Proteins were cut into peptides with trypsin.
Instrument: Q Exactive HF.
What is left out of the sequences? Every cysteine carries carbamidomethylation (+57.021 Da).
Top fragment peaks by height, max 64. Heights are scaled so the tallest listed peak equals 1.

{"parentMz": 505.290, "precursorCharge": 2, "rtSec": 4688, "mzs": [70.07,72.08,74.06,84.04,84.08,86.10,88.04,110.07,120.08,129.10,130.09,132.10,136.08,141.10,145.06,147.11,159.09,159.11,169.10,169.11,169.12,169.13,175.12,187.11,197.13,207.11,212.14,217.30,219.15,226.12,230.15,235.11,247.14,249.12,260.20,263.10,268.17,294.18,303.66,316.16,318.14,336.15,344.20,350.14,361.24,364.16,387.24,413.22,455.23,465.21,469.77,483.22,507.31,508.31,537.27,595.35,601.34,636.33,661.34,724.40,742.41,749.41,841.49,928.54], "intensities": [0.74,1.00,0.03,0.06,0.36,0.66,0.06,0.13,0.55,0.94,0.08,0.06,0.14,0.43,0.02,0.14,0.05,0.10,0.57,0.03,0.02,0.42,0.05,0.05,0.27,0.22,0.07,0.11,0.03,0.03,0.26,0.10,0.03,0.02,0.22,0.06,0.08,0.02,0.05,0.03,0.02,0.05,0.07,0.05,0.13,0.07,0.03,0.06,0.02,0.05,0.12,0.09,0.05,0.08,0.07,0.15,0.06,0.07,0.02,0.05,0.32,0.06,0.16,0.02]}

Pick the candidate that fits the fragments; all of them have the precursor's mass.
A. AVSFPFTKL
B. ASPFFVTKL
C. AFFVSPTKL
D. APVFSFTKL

Select D (APVFSFTKL). Matches among the b and y ions: 5 for A, 4 for B, 4 for C and 10 for D.

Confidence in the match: 99%
Matched peaks: 70.07: imm(P) | 72.08: imm(V) | 74.06: imm(T) | 84.08: imm(K-NH3) | 86.10: imm(L/I) | 120.08: imm(F) | 132.10: y1 | 141.10: a2 | 169.10: b2 | 169.13: int(PV-CO) | 197.13: int(PV) | 207.11: int(FS-CO) | 212.14: int(TK-H2O) | 219.15: int(VF-CO) | 230.15: int(TK) | 235.11: int(FS) | 247.14: int(VF) | 249.12: int(FT) | 260.20: y2 | 268.17: b3 | 318.14: int(SFT-H2O) | 336.15: int(SFT) | 344.20: int(PVF) | 361.24: y3 | 469.77: y8++ | 483.22: int(FSFT) | 508.31: y4 | 595.35: y5 | 724.40: y6-H2O | 742.41: y6 | 841.49: y7